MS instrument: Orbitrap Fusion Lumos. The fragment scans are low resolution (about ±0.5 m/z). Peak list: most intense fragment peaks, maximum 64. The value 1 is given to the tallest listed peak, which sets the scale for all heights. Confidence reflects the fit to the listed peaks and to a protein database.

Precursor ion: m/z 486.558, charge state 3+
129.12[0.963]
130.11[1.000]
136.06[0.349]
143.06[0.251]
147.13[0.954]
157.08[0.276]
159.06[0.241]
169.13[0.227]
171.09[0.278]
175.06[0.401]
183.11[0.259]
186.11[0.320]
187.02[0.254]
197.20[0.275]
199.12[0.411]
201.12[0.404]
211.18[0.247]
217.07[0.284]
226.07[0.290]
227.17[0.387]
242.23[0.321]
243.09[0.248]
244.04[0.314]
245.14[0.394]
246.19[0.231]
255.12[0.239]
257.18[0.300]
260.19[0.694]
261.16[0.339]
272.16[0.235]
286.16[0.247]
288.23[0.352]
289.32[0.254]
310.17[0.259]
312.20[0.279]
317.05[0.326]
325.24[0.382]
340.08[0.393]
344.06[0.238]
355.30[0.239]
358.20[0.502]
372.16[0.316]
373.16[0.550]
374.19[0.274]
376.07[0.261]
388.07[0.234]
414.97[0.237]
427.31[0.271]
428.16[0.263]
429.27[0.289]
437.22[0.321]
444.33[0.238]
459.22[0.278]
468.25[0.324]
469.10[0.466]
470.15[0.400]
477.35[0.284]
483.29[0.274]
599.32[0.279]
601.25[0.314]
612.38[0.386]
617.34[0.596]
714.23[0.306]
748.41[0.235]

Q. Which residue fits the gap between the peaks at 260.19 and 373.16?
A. The distance between the peaks is 112.97, which fits the residue mass of leucine or isoleucine (L/I), 113.08.

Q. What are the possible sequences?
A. {"GKIS(ph)DEMEDIIK": 0.99}

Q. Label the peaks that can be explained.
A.
y1-H2O 129.12
y1 147.13
y2 260.19
y5 617.34
y3 373.16
b5-H3PO4^2 or y2-H2O 242.23
b2 186.11
b7-H3PO4^2 372.16
y5-H2O 599.32
b5-H3PO4 483.29
y3-H2O 355.30
y6 748.41
b2-NH3 169.13

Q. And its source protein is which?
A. Gamma-glutamylcyclotransferase (Ggct, Q9D7X8), residues 170 to 181.

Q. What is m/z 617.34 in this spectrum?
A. You are looking at y5 at m/z 617.34, which corresponds to the last 5 residues (EDIIK), charge 1+.